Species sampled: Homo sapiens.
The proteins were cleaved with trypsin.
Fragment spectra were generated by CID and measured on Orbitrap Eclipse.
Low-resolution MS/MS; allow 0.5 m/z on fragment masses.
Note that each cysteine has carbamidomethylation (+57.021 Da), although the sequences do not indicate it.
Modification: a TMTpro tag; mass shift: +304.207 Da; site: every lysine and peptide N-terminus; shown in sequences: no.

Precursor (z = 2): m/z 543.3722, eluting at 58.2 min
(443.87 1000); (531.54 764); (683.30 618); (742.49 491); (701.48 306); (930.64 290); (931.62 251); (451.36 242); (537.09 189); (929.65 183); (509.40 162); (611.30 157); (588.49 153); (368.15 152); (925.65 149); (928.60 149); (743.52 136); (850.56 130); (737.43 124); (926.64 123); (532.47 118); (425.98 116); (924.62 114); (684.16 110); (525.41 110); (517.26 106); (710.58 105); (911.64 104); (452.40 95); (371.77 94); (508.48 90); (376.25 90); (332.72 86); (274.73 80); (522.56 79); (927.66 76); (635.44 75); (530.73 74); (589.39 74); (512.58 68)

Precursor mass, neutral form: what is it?
Using (m/z − 1.00728) × 2, the mass is 1084.730 Da.

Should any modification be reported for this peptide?
Negative.

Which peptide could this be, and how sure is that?
AVLIPIR, 0.98

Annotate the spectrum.
b4 = 701.48; y5 = 611.30; b3 = 588.49; y3-NH3 = 368.15; y6 = 710.58; b6 = 911.64; b1 = 376.25; b3 isotope = 589.39

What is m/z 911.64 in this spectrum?
Ion: b6. m/z: 911.64. Corresponds to the first 6 residues (AVLIPI), charge 1+.

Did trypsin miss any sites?
It has none.